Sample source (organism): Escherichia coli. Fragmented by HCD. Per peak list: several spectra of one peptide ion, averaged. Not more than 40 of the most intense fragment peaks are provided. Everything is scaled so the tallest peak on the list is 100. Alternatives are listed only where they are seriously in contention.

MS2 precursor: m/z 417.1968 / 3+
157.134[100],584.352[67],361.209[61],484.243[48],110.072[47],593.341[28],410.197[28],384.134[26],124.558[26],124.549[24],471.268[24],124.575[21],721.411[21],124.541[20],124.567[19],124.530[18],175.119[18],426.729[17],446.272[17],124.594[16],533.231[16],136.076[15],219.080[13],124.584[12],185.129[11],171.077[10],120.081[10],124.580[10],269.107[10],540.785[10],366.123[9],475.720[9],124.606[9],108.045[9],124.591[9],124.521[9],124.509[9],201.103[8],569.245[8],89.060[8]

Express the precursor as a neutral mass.
First m/z − 1.00728, then × 3: 1248.569 Da.

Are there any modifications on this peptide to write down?
Modified: yes (phosphorylation on S7).

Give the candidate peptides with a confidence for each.
AIDMHIS[Phospho]NLR
Chance of being right: 0.99

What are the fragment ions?
| m/z | ion |
|---|---|
| 110.072 | imm H |
| 157.134 | a2 |
| 175.119 | y1 |
| 185.129 | b2 |
| 269.107 | MH internal |
| 361.209 | y6-98^2 |
| 384.134 | DMH internal |
| 410.197 | y6^2 |
| 426.729 | y7-98^2 |
| 471.268 | y4-98 |
| 475.720 | y7^2 |
| 484.243 | y8-98^2 |
| 533.231 | y8^2 |
| 540.785 | y9-98^2 |
| 569.245 | y4 |
| 584.352 | y5-98 |
| 721.411 | y6-98 |

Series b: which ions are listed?
b2.